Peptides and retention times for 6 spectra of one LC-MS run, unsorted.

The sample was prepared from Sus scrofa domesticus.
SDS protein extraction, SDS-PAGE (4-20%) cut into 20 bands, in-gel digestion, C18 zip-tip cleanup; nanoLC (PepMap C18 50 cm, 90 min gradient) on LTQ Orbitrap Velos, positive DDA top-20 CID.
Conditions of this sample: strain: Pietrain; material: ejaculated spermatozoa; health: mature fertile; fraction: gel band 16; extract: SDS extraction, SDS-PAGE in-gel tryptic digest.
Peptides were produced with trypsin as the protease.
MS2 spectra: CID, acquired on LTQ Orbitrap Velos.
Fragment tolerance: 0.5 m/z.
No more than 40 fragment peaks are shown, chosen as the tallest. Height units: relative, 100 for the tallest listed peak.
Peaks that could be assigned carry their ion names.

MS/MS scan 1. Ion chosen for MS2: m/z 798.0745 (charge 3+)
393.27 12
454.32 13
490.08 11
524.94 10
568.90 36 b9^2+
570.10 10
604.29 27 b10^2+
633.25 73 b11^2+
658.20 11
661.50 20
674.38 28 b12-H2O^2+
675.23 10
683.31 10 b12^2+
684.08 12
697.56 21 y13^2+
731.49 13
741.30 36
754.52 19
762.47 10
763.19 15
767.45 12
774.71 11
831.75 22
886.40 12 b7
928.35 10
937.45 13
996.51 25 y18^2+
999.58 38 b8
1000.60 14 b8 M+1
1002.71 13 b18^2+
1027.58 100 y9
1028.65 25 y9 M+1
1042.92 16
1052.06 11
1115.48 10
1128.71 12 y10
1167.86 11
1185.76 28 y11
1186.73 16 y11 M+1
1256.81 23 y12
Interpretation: LC(+57.02)QHFEALHAGTPVTNNLLEK - 99%
RT: 48.2 min

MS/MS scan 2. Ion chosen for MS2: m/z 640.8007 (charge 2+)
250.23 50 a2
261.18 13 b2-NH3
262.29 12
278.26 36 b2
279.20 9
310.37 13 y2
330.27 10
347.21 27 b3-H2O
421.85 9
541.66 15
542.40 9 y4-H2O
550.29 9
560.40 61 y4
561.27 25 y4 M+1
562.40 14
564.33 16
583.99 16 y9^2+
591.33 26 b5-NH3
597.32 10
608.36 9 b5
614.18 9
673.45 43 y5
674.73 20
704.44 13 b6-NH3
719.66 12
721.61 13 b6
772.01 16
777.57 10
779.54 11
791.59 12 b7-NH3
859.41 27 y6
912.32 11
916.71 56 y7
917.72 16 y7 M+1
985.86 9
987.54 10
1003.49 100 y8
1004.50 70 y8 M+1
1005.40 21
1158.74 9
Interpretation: NYSGWISYYK - 99%
RT: 61.5 min

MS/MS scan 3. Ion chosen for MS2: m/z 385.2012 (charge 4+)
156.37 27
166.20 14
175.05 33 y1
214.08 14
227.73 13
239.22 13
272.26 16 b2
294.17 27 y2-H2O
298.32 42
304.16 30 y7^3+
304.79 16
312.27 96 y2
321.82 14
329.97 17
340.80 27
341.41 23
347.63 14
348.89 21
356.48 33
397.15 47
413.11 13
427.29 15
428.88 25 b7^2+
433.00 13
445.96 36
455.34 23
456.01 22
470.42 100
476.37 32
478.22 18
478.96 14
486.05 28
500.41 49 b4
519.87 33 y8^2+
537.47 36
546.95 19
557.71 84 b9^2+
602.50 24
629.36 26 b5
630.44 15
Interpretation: DRIDEARQELHR - 98%
RT: 26.5 min

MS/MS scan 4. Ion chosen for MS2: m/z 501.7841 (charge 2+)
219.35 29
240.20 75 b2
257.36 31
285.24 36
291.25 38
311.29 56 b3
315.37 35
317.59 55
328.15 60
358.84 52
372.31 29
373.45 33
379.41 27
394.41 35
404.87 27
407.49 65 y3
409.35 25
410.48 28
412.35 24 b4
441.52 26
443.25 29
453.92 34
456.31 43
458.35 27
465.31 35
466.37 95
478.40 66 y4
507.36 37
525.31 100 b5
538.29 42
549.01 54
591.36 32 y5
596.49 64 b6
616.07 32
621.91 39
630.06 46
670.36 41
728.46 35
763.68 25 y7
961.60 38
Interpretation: (-17.03)-QQATIAFLK - 98%
RT: 68.7 min

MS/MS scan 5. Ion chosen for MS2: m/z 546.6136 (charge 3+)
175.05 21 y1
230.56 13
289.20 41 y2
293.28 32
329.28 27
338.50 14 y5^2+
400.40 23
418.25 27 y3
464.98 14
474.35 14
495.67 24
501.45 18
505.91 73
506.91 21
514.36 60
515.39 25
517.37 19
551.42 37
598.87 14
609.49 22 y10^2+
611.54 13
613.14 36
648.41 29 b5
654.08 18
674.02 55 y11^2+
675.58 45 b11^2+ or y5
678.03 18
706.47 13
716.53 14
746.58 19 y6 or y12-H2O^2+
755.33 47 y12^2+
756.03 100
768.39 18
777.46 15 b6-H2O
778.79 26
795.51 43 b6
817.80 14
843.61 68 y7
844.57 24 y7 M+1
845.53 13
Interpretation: KYEVQFPAEKENR - 99%
RT: 28.2 min

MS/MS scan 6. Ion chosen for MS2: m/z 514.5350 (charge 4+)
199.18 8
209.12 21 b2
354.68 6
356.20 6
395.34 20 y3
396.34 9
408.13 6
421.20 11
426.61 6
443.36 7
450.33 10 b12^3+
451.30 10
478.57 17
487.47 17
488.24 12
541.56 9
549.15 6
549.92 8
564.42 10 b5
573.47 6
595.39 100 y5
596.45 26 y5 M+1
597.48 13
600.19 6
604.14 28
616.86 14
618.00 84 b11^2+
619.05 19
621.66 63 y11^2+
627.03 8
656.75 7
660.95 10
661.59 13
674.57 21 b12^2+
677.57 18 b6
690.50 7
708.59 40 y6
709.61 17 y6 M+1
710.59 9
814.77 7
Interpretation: AHELILHPGEHIISIYGR - 99%
RT: 49.0 min